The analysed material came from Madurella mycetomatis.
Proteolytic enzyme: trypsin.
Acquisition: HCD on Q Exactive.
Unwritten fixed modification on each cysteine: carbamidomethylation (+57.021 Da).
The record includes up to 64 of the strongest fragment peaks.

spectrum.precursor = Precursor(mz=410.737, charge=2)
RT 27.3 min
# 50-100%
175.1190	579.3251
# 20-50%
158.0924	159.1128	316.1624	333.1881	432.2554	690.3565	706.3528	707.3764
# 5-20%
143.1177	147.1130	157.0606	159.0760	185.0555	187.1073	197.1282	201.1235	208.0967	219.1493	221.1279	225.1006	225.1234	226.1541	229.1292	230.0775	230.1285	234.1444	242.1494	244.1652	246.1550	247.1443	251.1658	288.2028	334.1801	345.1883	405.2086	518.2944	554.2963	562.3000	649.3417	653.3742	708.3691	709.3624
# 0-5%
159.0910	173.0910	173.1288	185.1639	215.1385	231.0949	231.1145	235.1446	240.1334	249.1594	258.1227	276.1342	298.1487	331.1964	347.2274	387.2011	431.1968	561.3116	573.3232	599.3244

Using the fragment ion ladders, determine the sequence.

With m/z 410.737 and charge 2+, the precursor has a neutral mass of 819.459 Da.

The y-ion series, read from the C-terminus, with a start of 19.018 (water plus a proton):
y1 175.1190: +156.1012 = R
y2 246.1550: +71.0360 = A
y3 333.1881: +87.0331 = S
y4 432.2554: +99.0673 = V
y5 579.3251: +147.0697 = F
y6 707.3764: +128.0513 = Q
Subtracting the last y ion from MH+: 113.09 = L/I

The spectrum matches LQFVSAR, whose calculated mass is 819.460 Da. The steps do not tell L from I, so the letters chosen there are not shown by the ladders.

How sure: 0.99
Matched peaks: y1 (175.1190) | y2 (246.1550) | y3 (333.1881) | y4 (432.2554) | y5 (579.3251) | y6 (707.3764) | b2 (242.1494) | y1-NH3 (158.0924) | y2-NH3 (229.1292) | y3-NH3 (316.1624) | y5-H2O (561.3116) | y5-NH3 (562.3000) | y6-NH3 (690.3565) | y6-H2O²⁺ (345.1883) | b2-NH3 (225.1234) | int(SA) (159.0760) | int(VS-CO) (159.1128) | int(VS) (187.1073) | int(FV-CO) (219.1493) | int(FV) (247.1443) | int(QF) (276.1342)